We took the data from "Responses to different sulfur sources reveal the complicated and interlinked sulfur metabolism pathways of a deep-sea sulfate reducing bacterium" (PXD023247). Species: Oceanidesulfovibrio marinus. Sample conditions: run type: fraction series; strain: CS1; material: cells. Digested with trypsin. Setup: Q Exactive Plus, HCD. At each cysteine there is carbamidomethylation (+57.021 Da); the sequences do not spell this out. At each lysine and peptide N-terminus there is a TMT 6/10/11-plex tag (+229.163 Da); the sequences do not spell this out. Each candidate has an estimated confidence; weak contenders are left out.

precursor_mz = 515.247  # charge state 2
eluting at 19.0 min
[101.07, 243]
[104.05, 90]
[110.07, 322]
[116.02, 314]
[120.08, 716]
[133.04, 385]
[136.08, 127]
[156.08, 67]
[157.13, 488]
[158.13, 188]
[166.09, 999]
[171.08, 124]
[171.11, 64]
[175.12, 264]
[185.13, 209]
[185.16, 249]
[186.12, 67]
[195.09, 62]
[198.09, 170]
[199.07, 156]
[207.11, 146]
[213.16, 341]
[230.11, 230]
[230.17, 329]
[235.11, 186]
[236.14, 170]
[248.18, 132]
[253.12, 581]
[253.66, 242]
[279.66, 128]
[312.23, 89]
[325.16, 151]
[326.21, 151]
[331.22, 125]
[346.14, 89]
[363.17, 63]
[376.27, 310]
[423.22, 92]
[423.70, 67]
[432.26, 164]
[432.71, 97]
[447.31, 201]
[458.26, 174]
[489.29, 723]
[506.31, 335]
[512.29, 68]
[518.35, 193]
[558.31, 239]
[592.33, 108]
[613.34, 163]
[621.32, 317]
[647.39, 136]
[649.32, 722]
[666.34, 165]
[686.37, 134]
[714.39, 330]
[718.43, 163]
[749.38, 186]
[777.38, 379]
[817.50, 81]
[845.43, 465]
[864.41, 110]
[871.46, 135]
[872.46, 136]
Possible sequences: {"TTGCQSF": "firm, 99%"}
PTMs: only the fixed ones | Formula: C40[13C]4H69N10[15N]O15S | Calculated mass: 1028.4800 Da | Cleavages seen: 6 of 6 | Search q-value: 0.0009 | Protein: Cysteine rich repeat-containing protein (DQK91_09250, A0A6P1ZKI6) | Protein positions: 91-97 | Taxon: Oceanidesulfovibrio marinus | Precursor neutral mass: 1028.479 Da | Order taken from the database: none
Peak labels:
[101.07, 243] immonium Q
[104.05, 90] ?
[110.07, 322] ?
[116.02, 314] ?
[120.08, 716] immonium F
[133.04, 385] immonium C(cam)
[136.08, 127] ?
[156.08, 67] ?
[157.13, 488] ?
[158.13, 188] ?
[166.09, 999] y1
[171.08, 124] ?
[171.11, 64] ?
[175.12, 264] ?
[185.13, 209] ?
[185.16, 249] ?
[186.12, 67] ?
[195.09, 62] ?
[198.09, 170] ?
[199.07, 156] ?
[207.11, 146] ?
[213.16, 341] ?
[230.11, 230] ?
[230.17, 329] cleaved tag
[235.11, 186] y2-H2O
[236.14, 170] ?
[248.18, 132] ?
[253.12, 581] y2
[253.66, 242] ?
[279.66, 128] ?
[312.23, 89] ?
[325.16, 151] ?
[326.21, 151] ?
[331.22, 125] b1
[346.14, 89] ?
[363.17, 63] y3-H2O
[376.27, 310] ?
[423.22, 92] ?
[423.70, 67] ?
[432.26, 164] b2
[432.71, 97] ?
[447.31, 201] ?
[458.26, 174] ?
[489.29, 723] b3
[506.31, 335] ?
[512.29, 68] ?
[518.35, 193] ?
[558.31, 239] ?
[592.33, 108] ?
[613.34, 163] ?
[621.32, 317] a4
[647.39, 136] ?
[649.32, 722] b4
[666.34, 165] ?
[686.37, 134] ?
[714.39, 330] ?
[718.43, 163] ?
[749.38, 186] a5
[777.38, 379] b5
[817.50, 81] ?
[845.43, 465] ?
[864.41, 110] b6
[871.46, 135] ?
[872.46, 136] ?